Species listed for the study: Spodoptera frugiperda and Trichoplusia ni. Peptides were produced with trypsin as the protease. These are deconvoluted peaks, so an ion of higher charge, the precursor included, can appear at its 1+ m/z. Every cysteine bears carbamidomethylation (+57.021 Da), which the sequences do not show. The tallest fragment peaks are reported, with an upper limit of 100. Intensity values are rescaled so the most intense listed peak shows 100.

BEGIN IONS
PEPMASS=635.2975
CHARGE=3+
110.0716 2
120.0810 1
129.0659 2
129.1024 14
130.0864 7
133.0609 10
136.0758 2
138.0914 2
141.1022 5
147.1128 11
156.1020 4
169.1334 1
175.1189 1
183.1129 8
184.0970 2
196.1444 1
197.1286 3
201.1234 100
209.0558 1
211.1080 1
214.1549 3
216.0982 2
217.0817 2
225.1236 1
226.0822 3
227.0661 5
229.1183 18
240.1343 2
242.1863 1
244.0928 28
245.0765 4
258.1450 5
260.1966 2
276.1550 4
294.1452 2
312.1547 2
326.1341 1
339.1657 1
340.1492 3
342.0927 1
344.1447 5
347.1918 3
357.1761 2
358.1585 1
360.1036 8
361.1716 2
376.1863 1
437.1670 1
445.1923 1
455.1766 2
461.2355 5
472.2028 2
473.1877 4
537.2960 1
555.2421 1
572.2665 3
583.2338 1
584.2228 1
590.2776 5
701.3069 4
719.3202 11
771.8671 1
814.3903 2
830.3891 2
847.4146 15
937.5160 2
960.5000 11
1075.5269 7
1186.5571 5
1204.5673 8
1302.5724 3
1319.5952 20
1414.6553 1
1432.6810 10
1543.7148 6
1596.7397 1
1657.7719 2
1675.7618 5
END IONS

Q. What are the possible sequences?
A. DLDQIDEDIKEENAEK, near certain, 99%

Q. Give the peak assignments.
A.
y1 +K 147.11
y2 +E 276.16
y3 +A 347.19
y4 +N 461.24
y5 +E 590.28
y6 +E 719.32
y7 +K 847.41
y8 +I 960.50
y9 +D 1075.53
y10 +E 1204.57
y11 +D 1319.60
y12 +I 1432.68
y14 +DQ 1675.76
b2 +DL 229.12
b3 +D 344.14
b4 +Q 472.20
y1-H2O 129.10
y1-NH3 130.09
y2-H2O 258.15
y5-H2O 572.27
y6-H2O 701.31
y7-NH3 830.39
y10-H2O 1186.56
y11-NH3 1302.57
y13-NH3 1543.71
y13-H2O++ 771.87
b2-H2O 211.11
b3-H2O 326.13
b4-NH3 455.18
a2 201.12
int. DQ-CO 216.10
int. DE-CO 217.08
int. DE-H2O 227.07
int. IK 242.19
int. DQ 244.09
int. DE 245.08
int. IDE-H2O 340.15
int. DED-H2O 342.09
int. LDQ 357.18
int. IDE 358.16
int. DED 360.10
int. IDED 473.19